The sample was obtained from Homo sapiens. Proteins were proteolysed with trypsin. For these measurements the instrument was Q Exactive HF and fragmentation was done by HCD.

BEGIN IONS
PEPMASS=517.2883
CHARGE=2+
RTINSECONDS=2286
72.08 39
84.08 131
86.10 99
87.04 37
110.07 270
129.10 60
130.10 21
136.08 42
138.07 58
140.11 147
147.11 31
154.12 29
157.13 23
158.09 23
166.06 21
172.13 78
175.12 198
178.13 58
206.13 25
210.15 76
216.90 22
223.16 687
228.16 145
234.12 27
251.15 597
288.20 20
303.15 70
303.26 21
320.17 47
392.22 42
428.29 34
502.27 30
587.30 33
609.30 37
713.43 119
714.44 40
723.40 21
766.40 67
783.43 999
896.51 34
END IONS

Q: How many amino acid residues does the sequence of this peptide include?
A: Number of residues: 8.

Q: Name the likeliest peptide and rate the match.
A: HLPVFQHR, 95%

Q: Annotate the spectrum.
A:
m/z 175.12: y1
m/z 587.30: y4
m/z 783.43: y6
m/z 392.22: y6^2
m/z 896.51: y7
m/z 251.15: b2
m/z 158.09: y1-17
m/z 766.40: y6-17
m/z 223.16: a2
m/z 72.08: Imm-V
m/z 86.10: Imm-L/I
m/z 110.07: Imm-H